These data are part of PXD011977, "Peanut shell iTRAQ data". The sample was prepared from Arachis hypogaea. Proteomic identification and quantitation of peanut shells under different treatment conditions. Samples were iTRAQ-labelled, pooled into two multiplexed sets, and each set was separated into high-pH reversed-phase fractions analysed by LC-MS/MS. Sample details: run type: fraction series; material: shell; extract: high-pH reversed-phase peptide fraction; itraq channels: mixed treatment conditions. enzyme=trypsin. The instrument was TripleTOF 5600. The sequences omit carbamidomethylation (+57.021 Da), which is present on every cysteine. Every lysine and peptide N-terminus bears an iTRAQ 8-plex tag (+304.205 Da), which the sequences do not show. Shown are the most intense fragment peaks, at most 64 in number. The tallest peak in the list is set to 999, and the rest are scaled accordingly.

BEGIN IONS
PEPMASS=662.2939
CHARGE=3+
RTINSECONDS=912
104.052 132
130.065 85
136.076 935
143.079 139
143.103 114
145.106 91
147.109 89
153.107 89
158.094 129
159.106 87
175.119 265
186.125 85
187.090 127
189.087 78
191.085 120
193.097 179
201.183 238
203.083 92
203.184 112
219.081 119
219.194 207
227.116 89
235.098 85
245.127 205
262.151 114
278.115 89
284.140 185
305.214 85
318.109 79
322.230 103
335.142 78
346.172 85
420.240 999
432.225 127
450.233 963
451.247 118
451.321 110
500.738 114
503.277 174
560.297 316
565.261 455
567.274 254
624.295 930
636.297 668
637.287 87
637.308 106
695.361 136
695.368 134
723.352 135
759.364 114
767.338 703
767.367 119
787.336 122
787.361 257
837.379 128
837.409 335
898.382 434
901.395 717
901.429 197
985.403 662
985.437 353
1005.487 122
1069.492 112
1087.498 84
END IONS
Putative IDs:
1. DM(ox)GYNVSMMADSTSR - 99%
PTMs: oxidation on M2
Molecular formula: C72[13C]7H129N22[15N]O30S3
Monoisotopic mass: 1983.8643 Da
Mass error: -2.2 ppm
Share of listed intensity explained: 72%
Backbone bonds with an ion: 13 of 14
From protein: V-type proton ATPase catalytic subunit A (Ahy_A04g021649, A0A445DLJ6)
Position in protein: 426-440
Organism: Arachis hypogaea
Measured neutral mass: 1983.860 Da
Order taken from the database: S12-T13
Peak identities: immonium M (104.052) | immonium Y (136.076) | y1-17 (158.094) | y1 (175.119) | internal ST (189.087) | internal SM-28 (191.085) | internal MA (203.083) | internal SM (219.081) | y2-17 (245.127) | y2 (262.151) | internal YN (278.115) | cleaved tag (305.214) | internal MAD (318.109) | y3-17 (346.172) | b1 (420.240) | y4-18 (432.225) | y4 (450.233) | b2-64 (503.277) | b3-64 (560.297) | y5 (565.261) | b2 (567.274) | b3 (624.295) | y6 (636.297) | a4 (759.364) | y7 (767.338) | b4 (787.361) | b5-64 (837.409) | y8 (898.382) | b5 (901.395) | y9 (985.403) | b7-18 (1069.492) | b7 (1087.498)